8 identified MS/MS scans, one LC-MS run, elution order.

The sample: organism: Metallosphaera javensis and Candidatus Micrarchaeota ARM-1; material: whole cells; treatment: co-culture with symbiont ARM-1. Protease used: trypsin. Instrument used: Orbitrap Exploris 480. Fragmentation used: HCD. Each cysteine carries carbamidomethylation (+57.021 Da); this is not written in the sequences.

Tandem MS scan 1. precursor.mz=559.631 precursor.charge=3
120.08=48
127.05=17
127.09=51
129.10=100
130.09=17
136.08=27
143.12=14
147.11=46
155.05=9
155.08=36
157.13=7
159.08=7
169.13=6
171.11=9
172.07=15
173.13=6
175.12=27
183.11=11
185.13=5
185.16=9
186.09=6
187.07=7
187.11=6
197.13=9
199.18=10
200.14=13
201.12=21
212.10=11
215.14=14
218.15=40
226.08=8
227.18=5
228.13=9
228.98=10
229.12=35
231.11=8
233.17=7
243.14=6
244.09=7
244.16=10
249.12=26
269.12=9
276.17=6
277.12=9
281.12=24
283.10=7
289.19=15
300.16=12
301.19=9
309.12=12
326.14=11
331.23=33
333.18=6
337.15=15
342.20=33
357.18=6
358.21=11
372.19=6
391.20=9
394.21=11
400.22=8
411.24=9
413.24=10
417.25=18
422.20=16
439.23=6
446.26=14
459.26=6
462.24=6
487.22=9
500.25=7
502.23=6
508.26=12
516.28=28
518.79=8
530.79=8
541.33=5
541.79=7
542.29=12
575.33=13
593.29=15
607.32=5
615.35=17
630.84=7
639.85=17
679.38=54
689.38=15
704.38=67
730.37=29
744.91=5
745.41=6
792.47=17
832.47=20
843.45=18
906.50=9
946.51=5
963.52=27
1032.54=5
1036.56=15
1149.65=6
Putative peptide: GNQVEIGFKPVTMTR (confidence 0.99)
PTMs: none
Molecular formula: C73H121N21O22S
Explained intensity: 20%
Residues whose order the peaks leave open: G1-N2, G7-F8, T12-M13
Assigned peaks: {"120.08": "imm F", "155.05": "b2-NH3", "172.07": "b2", "175.12": "y1", "276.17": "y2", "283.10": "b3-NH3", "508.26": "y4", "518.79": "y9^2", "575.33": "y10^2", "607.32": "y5", "630.84": "y11-H2O^2", "639.85": "y11^2", "689.38": "y12^2", "704.38": "y6", "744.91": "y13-NH3^2", "745.41": "y13-NH3^2 isotope", "832.47": "y7", "1036.56": "y9", "1149.65": "y10"}

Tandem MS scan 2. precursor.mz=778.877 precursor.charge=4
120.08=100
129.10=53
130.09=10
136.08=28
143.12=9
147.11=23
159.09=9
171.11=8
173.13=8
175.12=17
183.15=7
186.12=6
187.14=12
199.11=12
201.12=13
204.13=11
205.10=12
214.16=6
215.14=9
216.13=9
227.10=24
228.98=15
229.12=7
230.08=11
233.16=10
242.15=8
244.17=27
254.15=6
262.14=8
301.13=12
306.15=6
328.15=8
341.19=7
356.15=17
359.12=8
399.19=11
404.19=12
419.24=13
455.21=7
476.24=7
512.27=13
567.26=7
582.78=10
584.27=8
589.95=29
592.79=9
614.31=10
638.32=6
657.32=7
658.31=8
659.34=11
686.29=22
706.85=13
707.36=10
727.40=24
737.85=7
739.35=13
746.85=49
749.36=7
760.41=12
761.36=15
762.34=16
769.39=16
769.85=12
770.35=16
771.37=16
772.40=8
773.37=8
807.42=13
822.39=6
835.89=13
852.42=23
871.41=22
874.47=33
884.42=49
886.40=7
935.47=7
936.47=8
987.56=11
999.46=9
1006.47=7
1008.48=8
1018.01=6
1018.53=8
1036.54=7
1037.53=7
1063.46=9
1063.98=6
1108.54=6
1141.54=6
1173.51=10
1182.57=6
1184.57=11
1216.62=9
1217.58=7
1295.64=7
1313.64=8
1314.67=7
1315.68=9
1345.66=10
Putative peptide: SKPETAIFINDEPEEVEGKLM[Oxidation]TAYCPK (confidence 0.99)
PTMs: oxidation on M21
Molecular formula: C136H214N32O47S2
Explained intensity: 51%
Residues whose order the peaks leave open: S1-K2, P3-A6, G18-K19, L20-M21, T22-A23
Assigned peaks: {"120.08": "imm F", "129.10": "y1-H2O", "130.09": "y1-NH3", "136.08": "imm Y", "147.11": "y1", "199.11": "b2-NH3", "216.13": "b2", "244.17": "y2", "328.15": "internal PET", "356.15": "internal EPE", "359.12": "internal NDE", "399.19": "internal PETA", "404.19": "y3", "455.21": "internal PEEV", "512.27": "internal PETAI", "567.26": "y4", "589.95": "y15^3", "592.79": "y10^2", "614.31": "b6", "657.32": "y11^2", "659.34": "internal PETAIF", "706.85": "y12^2", "727.40": "b7", "739.35": "y6", "771.37": "y13^2", "835.89": "y14^2", "852.42": "y15-CH4SO^2", "874.47": "b8", "884.42": "y15^2", "987.56": "b9", "999.46": "y8", "1006.47": "y17^2", "1063.46": "y18^2", "1184.57": "y10", "1216.62": "b11", "1313.64": "y11", "1345.66": "b12"}

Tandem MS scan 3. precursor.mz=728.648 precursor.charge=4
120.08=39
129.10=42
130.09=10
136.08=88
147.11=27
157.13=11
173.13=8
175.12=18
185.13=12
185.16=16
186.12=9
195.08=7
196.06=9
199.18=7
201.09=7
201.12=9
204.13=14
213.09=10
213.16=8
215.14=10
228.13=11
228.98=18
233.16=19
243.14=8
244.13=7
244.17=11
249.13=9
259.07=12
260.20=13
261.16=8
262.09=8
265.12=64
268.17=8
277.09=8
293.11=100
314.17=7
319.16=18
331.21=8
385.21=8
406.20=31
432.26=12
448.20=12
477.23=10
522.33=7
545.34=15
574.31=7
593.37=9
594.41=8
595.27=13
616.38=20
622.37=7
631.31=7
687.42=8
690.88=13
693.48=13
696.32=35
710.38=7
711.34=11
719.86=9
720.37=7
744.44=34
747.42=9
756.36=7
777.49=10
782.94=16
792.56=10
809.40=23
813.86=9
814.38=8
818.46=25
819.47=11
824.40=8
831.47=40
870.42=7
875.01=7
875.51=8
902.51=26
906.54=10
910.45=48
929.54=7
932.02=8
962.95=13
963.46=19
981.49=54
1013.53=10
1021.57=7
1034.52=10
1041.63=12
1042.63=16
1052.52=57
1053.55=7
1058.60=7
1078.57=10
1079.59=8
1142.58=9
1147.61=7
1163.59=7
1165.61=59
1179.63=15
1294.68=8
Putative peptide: KRPIVVVQSEDELAAINM[Oxidation]ASGAALTGVR (confidence 0.99)
PTMs: oxidation on M18
Molecular formula: C124H215N37O41S
Explained intensity: 19%
Residues whose order the peaks leave open: K1-V5, Q8-E12, G26-V27
Assigned peaks: {"175.12": "y1", "331.21": "y3", "432.26": "y4", "545.34": "y5", "594.41": "b5", "616.38": "y6", "687.42": "y7", "690.88": "b12^2", "693.48": "b6", "744.44": "y8", "747.42": "b13^2", "782.94": "b14^2", "792.56": "b7", "818.46": "b15^2", "831.47": "y9", "875.01": "b16^2", "875.51": "b16^2 isotope", "902.51": "y10", "932.02": "b17^2", "1163.59": "y12"}
Probable second peptide in the scan: EM[Oxidation]TGDEALAYVLK/2 at m/z 728.36, with y1 147.11, y2 260.20, b2 277.09, y4 522.33, y5 593.37, y7 777.49, y9 1021.57, y11 1179.63

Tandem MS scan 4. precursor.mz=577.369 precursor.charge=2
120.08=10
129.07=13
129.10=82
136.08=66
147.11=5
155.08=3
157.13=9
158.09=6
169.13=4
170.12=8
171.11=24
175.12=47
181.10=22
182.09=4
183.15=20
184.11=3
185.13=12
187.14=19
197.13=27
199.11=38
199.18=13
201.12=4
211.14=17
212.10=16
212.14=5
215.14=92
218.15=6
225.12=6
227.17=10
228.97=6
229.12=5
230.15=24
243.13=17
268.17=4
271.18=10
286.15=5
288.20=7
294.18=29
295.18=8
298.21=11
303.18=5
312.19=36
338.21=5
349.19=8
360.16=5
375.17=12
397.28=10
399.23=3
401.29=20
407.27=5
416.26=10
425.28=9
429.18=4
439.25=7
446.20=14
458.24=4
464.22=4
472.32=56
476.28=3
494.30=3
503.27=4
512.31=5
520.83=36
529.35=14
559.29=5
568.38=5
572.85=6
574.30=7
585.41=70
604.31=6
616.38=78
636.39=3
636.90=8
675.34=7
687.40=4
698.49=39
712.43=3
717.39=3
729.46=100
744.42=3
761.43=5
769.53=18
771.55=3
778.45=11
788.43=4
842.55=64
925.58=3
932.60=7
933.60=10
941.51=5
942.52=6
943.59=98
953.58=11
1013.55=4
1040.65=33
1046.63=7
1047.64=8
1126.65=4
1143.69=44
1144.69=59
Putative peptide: IPTIISLIQR (confidence 0.99)
PTMs: none
Molecular formula: C53H96N14O14
Explained intensity: 36%
Residues whose order the peaks leave open: none
Assigned peaks: {"158.09": "y1-NH3", "175.12": "y1", "183.15": "a2", "211.14": "b2", "286.15": "y2-NH3", "294.18": "b3-H2O", "303.18": "y2", "312.19": "b3", "397.28": "a4", "399.23": "y3-NH3", "407.27": "b4-H2O", "416.26": "y3", "425.28": "b4", "512.31": "y4-NH3", "520.83": "y9^2", "529.35": "y4", "616.38": "y5", "712.43": "y6-NH3", "729.46": "y6", "842.55": "y7", "925.58": "y8-H2O", "943.59": "y8", "1040.65": "y9"}

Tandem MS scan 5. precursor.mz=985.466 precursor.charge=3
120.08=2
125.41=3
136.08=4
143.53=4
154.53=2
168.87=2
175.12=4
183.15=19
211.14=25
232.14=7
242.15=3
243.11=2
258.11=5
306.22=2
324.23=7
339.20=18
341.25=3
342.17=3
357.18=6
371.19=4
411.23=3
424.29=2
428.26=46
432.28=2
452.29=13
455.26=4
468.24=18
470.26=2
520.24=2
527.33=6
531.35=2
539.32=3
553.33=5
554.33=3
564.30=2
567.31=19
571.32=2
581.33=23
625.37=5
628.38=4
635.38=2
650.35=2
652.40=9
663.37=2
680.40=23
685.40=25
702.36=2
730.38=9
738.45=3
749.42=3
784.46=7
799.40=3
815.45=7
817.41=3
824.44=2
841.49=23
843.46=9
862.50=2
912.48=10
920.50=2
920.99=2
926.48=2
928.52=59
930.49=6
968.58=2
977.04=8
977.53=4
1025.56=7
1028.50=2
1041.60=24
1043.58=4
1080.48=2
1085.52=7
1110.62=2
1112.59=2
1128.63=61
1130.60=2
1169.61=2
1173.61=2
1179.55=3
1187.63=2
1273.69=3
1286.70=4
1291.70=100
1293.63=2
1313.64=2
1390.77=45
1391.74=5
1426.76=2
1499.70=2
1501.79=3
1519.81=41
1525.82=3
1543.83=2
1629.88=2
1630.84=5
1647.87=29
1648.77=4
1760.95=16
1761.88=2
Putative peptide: DSLRQEM[Oxidation]GFVLYGEDIGEDVNPVEAR (confidence 0.90)
PTMs: oxidation on M7
Molecular formula: C126H196N34O46S
Explained intensity: 3%
Residues whose order the peaks leave open: D1-F9, L11-Y12, G13-E14, D15-I16, E18-N21, P22-A25
Assigned peaks: {"120.08": "imm F", "136.08": "imm Y", "175.12": "y1", "571.32": "y5", "1028.50": "y9", "1080.48": "b9", "1085.52": "y10", "1179.55": "b10", "1313.64": "y12", "1499.70": "y14"}
Probable second peptide in the scan: LPIQEVYSISGVGTVPVGR/2 at m/z 986.05, with b2 211.14, y2 232.14, b3 324.23, y4 428.26, b4 452.29, y5 527.33, b5 581.33, y6 628.38, b6 680.40, y7 685.40, y9 841.49, b7 843.46, y10 928.52, b8 930.49, y11 1041.60, b9 1043.58, y12 1128.63, b10 1130.60, b11 1187.63, b12 1286.70, y13 1291.70, y14 1390.77, y15 1519.81, b15 1543.83, y16 1647.87, y17 1760.95

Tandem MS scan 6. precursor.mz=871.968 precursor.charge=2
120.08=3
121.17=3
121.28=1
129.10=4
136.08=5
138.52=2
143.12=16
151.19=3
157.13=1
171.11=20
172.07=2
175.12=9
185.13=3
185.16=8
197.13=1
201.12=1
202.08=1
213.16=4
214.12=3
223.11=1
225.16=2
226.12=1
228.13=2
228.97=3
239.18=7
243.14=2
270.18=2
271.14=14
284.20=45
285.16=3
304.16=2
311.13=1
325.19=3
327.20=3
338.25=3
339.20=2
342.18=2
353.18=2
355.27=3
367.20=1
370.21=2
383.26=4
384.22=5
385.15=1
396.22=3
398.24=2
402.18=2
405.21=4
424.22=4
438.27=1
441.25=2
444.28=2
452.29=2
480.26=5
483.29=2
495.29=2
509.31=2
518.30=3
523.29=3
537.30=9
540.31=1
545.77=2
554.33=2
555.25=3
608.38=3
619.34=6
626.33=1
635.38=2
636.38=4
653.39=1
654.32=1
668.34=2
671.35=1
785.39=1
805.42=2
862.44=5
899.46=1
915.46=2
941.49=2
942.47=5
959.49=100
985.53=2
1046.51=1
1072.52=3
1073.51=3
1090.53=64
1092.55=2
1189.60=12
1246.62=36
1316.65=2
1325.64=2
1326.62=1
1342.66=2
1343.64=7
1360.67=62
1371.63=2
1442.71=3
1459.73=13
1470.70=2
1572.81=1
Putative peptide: GILVNGVMPGWTLTER (confidence 0.99)
PTMs: none
Molecular formula: C78H127N21O22S
Explained intensity: 80%
Residues whose order the peaks leave open: G1-I2
Assigned peaks: {"143.12": "a2", "171.11": "b2", "172.07": "internal NG", "175.12": "y1", "185.16": "internal LV-CO", "213.16": "internal LV", "214.12": "internal VN", "271.14": "internal VNG", "284.20": "b3", "304.16": "y2", "327.20": "internal LVN", "355.27": "a4", "370.21": "internal VNGV", "383.26": "b4", "384.22": "internal LVNG", "402.18": "internal NGVM", "405.21": "y3", "518.30": "y4", "537.30": "b6-NH3", "545.77": "y9^2", "554.33": "b6", "619.34": "y5", "635.38": "b7-H2O", "636.38": "b7-NH3", "653.39": "b7", "805.42": "y6", "862.44": "y7", "941.49": "y8-H2O", "942.47": "y8-NH3", "959.49": "y8", "1072.52": "y9-H2O", "1073.51": "y9-NH3", "1090.53": "y9", "1189.60": "y10", "1246.62": "y11", "1342.66": "y12-H2O", "1343.64": "y12-NH3", "1360.67": "y12", "1442.71": "y13-NH3", "1459.73": "y13", "1572.81": "y14"}

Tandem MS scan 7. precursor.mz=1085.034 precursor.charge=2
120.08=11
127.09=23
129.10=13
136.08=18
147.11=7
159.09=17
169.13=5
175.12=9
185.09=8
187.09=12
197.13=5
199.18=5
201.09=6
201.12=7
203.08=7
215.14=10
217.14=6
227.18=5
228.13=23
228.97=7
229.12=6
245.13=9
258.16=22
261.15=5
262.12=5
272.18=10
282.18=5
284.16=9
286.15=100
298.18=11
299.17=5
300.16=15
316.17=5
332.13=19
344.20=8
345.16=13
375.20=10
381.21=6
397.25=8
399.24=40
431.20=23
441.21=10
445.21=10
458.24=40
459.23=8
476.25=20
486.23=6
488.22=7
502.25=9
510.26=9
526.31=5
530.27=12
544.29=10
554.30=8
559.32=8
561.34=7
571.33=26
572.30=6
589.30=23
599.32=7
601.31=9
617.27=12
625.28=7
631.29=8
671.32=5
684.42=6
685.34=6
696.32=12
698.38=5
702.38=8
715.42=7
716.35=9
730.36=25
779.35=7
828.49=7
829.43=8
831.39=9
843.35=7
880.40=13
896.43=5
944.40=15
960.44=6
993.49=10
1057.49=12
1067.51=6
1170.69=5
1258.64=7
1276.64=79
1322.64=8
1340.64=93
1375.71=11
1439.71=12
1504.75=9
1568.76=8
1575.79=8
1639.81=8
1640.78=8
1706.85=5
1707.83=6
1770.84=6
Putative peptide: VWIMAEVPSVITM[Oxidation]ADEFSK (confidence 0.99)
PTMs: oxidation on M13
Molecular formula: C98H153N21O30S2
Explained intensity: 53%
Residues whose order the peaks leave open: V1-W2, P8-V10, F17-S18
Assigned peaks: {"120.08": "imm F", "129.10": "y1-H2O", "147.11": "y1", "159.09": "imm W", "258.16": "a2", "284.16": "internal VPS", "286.15": "b2", "332.13": "internal MAE", "381.21": "y3", "397.25": "internal PSVI", "399.24": "b3", "431.20": "internal MAEV", "445.21": "internal IMAE", "502.25": "internal WIMA", "510.26": "y4", "530.27": "b4", "601.31": "b5", "625.28": "y5", "696.32": "y6", "730.36": "b6", "779.35": "y7-CH4SO", "829.43": "b7", "843.35": "y7", "880.40": "y8-CH4SO", "944.40": "y8", "993.49": "y9-CH4SO", "1057.49": "y9", "1276.64": "y12-CH4SO", "1322.64": "y12-H2O", "1340.64": "y12", "1375.71": "y13-CH4SO", "1439.71": "y13", "1504.75": "y14-CH4SO", "1568.76": "y14", "1575.79": "y15-CH4SO", "1639.81": "y15", "1770.84": "y16"}

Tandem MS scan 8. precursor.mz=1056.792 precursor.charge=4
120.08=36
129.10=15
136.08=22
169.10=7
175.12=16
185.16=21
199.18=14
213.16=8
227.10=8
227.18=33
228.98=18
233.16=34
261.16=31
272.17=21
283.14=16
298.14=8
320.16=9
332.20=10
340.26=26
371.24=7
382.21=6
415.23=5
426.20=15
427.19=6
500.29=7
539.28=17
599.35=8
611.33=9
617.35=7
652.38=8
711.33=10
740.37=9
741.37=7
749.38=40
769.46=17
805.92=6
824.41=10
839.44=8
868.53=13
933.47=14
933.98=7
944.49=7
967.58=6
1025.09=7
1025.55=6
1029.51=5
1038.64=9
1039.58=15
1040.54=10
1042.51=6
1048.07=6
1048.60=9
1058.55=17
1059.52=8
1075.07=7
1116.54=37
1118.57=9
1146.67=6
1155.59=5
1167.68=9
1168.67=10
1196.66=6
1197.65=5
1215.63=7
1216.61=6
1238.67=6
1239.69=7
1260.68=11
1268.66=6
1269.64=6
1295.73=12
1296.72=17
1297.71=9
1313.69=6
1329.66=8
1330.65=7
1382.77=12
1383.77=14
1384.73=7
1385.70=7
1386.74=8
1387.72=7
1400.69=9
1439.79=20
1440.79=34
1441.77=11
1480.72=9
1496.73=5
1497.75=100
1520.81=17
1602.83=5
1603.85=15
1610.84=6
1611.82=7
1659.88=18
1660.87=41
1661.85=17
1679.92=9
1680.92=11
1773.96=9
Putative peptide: LFATFDLEM[Oxidation]YLVNQFKVPEAQLIPANVGGYVEHEGIR (confidence 0.90)
PTMs: oxidation on M9
Molecular formula: C195H295N47O56S
Explained intensity: 39%
Residues whose order the peaks leave open: L1-F2, T4-V17, P18-L22, H33-I36
Assigned peaks: {"120.08": "imm F", "136.08": "imm Y", "175.12": "y1", "233.16": "a2", "261.16": "b2", "283.14": "internal PAN", "298.14": "internal PEA", "320.16": "internal FAT", "332.20": "b3", "382.21": "internal PANV", "415.23": "b4-H2O", "426.20": "internal PEAQ", "539.28": "internal PEAQL", "611.33": "y5", "740.37": "y6", "749.38": "y14^2", "805.92": "y15^2", "839.44": "y7", "1029.51": "b17-H2O^2", "1042.51": "y9-NH3", "1059.52": "y9", "1075.07": "y20^2", "1116.54": "y10", "1215.63": "y11", "1329.66": "y12", "1400.69": "y13", "1480.72": "y14-NH3", "1497.75": "y14", "1602.83": "b29-H2O^2", "1610.84": "y15", "1611.82": "b29^2"}